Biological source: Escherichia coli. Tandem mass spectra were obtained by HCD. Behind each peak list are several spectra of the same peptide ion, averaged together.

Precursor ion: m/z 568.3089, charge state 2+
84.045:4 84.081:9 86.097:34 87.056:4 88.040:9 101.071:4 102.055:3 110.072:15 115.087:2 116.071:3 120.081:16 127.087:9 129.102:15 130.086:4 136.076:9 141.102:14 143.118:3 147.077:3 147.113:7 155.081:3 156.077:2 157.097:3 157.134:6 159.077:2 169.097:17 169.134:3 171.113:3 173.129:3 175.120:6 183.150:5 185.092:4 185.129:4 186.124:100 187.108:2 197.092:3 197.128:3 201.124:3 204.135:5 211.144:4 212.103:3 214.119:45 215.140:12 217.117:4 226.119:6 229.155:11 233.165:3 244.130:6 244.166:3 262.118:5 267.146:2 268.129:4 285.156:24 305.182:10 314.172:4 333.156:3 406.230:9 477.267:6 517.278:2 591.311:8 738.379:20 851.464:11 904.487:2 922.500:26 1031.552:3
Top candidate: NVAIFNATTGK
Estimated confidence: 0.99
Runners-up: none
Molecular formula: C50H82N14O16 | Calculated monoisotopic mass: 1134.6033 Da | Matched intensity: 68% | Bonds covered: 9 of 10 | Residues whose order the peaks leave open: N1-V2
Fragment ions:
84.045 4 unassigned
84.081 9 imm. K-NH3
86.097 34 imm. L/I
87.056 4 a1
88.040 9 unassigned
101.071 4 unassigned
102.055 3 unassigned
110.072 15 unassigned
115.087 2 unassigned
116.071 3 unassigned
120.081 16 imm. F
127.087 9 unassigned
129.102 15 y1-H2O
130.086 4 y1-NH3
136.076 9 unassigned
141.102 14 unassigned
143.118 3 int(VA-CO)
147.077 3 unassigned
147.113 7 y1
155.081 3 unassigned
156.077 2 unassigned
157.097 3 unassigned
157.134 6 int(AI-CO)
159.077 2 int(TG)
169.097 17 unassigned
169.134 3 unassigned
171.113 3 int(VA)
173.129 3 unassigned
175.120 6 unassigned
183.150 5 unassigned
185.092 4 unassigned
185.129 4 int(AI)
186.124 100 a2
187.108 2 y2-NH3
197.092 3 b2-NH3
197.128 3 unassigned
201.124 3 unassigned
204.135 5 y2
211.144 4 unassigned
212.103 3 unassigned
214.119 45 b2
215.140 12 unassigned
217.117 4 unassigned
226.119 6 unassigned
229.155 11 unassigned
233.165 3 unassigned
244.130 6 unassigned
244.166 3 unassigned
262.118 5 int(FN)
267.146 2 b3-H2O
268.129 4 b3-NH3
285.156 24 b3
305.182 10 y3
314.172 4 unassigned
333.156 3 int(FNA)
406.230 9 y4
477.267 6 y5
517.278 2 unassigned
591.311 8 y6
738.379 20 y7
851.464 11 y8
904.487 2 y9-H2O
922.500 26 y9
1031.552 3 unassigned